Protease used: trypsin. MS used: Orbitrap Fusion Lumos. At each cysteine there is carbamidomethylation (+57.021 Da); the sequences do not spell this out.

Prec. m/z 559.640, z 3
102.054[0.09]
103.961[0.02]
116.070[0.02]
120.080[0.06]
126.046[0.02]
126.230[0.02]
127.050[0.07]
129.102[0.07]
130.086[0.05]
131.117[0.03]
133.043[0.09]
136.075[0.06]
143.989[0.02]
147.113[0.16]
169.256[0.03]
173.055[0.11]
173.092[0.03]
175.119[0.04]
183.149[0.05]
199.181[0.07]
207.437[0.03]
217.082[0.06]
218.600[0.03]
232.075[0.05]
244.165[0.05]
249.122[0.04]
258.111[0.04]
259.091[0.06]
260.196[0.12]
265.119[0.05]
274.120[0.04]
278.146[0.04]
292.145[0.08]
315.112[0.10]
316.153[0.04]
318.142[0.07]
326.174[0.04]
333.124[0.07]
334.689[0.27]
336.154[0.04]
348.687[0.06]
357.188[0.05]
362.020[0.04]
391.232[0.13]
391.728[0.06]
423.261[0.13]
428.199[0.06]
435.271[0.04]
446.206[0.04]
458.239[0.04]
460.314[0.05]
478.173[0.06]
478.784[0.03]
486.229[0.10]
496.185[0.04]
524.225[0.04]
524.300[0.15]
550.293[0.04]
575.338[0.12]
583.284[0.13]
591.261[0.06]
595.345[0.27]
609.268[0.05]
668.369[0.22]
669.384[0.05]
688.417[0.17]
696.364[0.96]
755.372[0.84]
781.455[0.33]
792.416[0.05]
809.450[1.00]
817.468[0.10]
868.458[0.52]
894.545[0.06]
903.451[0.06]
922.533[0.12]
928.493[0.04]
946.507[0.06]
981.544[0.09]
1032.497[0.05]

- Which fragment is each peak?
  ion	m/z
b7+	809.450
b6+	696.364
y6+	755.372
y7+	868.458
a7+	781.455
y5+	595.345
a6+	668.369
y1+	147.113
y3+	423.261
b5+	583.284
b8+	922.533
y2+	260.196
b4+	486.229
internal-CAT-H2O	315.112
imm C(cam)	133.043
y8+	981.544
imm E	102.054
b5++	292.145
internal-CAT	333.124
y1-H2O+	129.102
internal-ATY-H2O	318.142
a8+	894.545
imm Y	136.075
b6++	348.687
b3+	357.188
internal-CA	232.075
internal-TY	265.119
b7-NH3+	792.416
y1-NH3+	130.086
internal-CATY	496.185
a4+	458.239
internal-LC	274.120
internal-LCAT	446.206
internal-ATY	336.154
a2+	173.092

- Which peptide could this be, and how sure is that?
  1. AEREPLLLCATYLK [0.99]